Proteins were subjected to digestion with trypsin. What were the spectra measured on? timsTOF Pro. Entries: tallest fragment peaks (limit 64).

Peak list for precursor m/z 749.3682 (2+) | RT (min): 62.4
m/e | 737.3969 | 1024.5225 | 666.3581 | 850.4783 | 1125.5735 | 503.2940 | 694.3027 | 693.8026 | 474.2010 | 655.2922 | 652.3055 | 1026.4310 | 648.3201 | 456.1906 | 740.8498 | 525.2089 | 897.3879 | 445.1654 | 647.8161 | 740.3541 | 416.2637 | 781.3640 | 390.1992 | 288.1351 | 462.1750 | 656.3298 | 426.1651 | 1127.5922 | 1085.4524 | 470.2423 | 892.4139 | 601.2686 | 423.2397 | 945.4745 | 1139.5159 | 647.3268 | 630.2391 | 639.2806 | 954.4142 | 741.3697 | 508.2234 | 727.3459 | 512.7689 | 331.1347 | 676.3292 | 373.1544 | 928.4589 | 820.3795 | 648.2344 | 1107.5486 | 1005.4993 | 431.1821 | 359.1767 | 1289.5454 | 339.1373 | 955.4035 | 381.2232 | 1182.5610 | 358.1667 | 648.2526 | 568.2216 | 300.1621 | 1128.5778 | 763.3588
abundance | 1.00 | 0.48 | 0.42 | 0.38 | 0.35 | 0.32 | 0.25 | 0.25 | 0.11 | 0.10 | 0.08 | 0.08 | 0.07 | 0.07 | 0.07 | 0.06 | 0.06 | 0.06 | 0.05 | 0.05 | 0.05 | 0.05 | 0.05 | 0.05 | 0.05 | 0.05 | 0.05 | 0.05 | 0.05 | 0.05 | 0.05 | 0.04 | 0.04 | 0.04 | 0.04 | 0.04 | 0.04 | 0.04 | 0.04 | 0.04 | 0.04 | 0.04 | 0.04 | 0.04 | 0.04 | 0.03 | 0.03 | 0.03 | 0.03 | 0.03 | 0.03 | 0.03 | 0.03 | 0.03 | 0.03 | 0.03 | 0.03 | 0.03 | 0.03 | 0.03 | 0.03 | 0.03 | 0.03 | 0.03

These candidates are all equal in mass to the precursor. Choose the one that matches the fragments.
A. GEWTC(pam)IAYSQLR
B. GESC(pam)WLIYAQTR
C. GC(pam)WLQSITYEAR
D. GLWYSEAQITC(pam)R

Choose A, GEWTC(pam)IAYSQLR.

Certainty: 0.99
Interpreted peaks:
288.1351,int(WT)
359.1767,int(C(pam)IA)
373.1544,b3
416.2637,y3
456.1906,b4-18
474.2010,b4
503.2940,y4
512.7689,y8^2
630.2391,b5-18
647.3268,y10-18^2
647.8161,y10-17^2
648.2526,b5
648.3201,y10-17^2 isotope
656.3298,y10^2
666.3581,y5
737.3969,y6
740.3541,prec-18^2
740.8498,prec-17^2
850.4783,y7
1024.5225,y8
1107.5486,y9-18
1125.5735,y9